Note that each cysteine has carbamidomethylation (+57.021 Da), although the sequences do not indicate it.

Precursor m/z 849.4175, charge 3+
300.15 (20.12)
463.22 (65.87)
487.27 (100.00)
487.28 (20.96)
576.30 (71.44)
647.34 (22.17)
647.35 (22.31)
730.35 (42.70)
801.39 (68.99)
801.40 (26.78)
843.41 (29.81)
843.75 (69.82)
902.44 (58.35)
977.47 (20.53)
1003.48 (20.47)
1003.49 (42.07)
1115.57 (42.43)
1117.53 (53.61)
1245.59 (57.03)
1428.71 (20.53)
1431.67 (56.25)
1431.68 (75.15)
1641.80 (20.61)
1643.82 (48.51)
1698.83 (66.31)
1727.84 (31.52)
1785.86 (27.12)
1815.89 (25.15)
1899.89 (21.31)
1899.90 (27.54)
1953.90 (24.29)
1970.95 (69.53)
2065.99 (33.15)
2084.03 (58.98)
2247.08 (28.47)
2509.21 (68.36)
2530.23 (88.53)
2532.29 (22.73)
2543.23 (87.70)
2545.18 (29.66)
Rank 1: N[Deamidated]LAYIANSGPLWQNTTADQPGWK
Confidence: probable
Mods: deamidation on N1; Chemical formula: C115H168N30O36; Mass error: +2.7 ppm; Intensity explained: 66%; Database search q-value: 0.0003; Observed mass: 2545.231 Da
Peak annotations: 487.27: y4 | 576.30: b5 | 843.75: parent-NH3³⁺ | 1970.95: y18 | 801.39: y7 | 1698.83: y15 | 463.22: b4 | 2084.03: y19 | 902.44: y8 | 1245.59: y11 | 1431.67: y12 | 1117.53: y10 | 730.35: y6 | 1115.57: b11 | 2065.99: y19-H2O | 1727.84: b16-H2O | 843.41: parent-H2O³⁺ | 2247.08: y20 | 1899.90: y17 | 1785.86: y16 | 1953.90: y18-NH3 | 647.34: b6 | 1641.80: y14 | 977.47: y18-NH3²⁺ | 1003.48: y9 | 300.15: b3

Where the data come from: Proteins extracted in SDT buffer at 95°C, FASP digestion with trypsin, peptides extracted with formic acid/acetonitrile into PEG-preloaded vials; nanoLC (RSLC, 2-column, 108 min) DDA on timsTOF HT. Digested with trypsin. Acquisition was done on timsTOF HT.